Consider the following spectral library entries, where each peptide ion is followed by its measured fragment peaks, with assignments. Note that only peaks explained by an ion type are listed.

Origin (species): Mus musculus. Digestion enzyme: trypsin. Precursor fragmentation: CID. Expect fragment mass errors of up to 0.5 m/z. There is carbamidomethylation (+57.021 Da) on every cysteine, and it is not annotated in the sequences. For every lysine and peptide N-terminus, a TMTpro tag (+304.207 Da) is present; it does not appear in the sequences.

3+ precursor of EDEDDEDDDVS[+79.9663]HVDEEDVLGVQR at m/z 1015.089
459.3: 0.69 = y4
549.3: 0.33 = b2
572.3: 0.52 = y5
671.4: 1.00 = y6
698.8: 0.47 = y12^2
782.3: 0.56 = y13^2 or y14-H3PO4^2
793.3: 0.60 = b4
831.4: 0.69 = y14^2
840.0: 0.57 = y15-H3PO4^2
908.3: 0.70 = b5
909.3: 0.43 = b5 iso1
915.5: 0.34 = y8
943.1: 0.61 = b13^2
946.5: 0.36 = y16^2
951.6: 0.74 = b14-H3PO4^2
1044.5: 0.40 = y9
1129.8: 0.38 = b16^2
1152.3: 0.50 = b7
1153.4: 0.44 = b7 iso1
1159.5: 0.95 = y10
1258.5: 0.38 = y11
1267.4: 0.53 = b8
1382.5: 0.59 = b9
1395.6: 0.74 = y12
1396.7: 0.59 = y12 iso1
ID confidence: near certain, 99%